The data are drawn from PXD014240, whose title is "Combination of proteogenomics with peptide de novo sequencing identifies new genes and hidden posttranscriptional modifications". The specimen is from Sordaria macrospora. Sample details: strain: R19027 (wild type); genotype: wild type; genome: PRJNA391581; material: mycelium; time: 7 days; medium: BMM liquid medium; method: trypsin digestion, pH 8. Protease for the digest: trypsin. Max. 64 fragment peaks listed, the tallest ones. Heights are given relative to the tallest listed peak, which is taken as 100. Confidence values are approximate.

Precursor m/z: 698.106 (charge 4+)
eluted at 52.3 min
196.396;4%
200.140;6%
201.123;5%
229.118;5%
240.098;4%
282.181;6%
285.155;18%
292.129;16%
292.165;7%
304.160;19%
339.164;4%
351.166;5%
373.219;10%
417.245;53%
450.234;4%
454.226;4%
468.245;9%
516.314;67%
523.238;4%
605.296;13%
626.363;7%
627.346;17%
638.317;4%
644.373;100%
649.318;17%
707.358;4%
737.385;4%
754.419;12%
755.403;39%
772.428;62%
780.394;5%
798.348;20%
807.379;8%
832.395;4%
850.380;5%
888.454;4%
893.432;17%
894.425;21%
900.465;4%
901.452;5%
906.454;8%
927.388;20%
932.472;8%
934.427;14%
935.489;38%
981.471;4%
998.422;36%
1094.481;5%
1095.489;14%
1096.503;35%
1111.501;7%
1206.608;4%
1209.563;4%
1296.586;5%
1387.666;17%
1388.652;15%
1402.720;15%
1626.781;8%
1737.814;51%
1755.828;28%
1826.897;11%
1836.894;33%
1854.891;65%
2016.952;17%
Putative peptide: IDYKEGTVVMNHPPSSVYQQVIER, 99%
Molecular formula: C123H193N33O39S; Calculated monoisotopic mass: 2788.3854 Da; From protein: Eukaryotic translation initiation factor 3 subunit E (INT6, A0A8S9A3I4); Protein's organism: Sordaria macrospora
Annotation:
y5 644.373
y4 516.314
b17 1854.891
y6 772.428
y3 417.245
b16-18 1737.814
y6-17 755.403
y7 935.489
b17-18 1836.894
b16 1755.828
y2 304.160
y5-17 627.346
b5 649.318
b12 1387.666
int YQ 292.129
y12 1402.720
y6-18 754.419
a17 1826.897
y7^2 468.245
b8 906.454
b7 807.379
int YK 292.165
y5-18 626.363
a2 201.123
b2 229.118
b8-18 888.454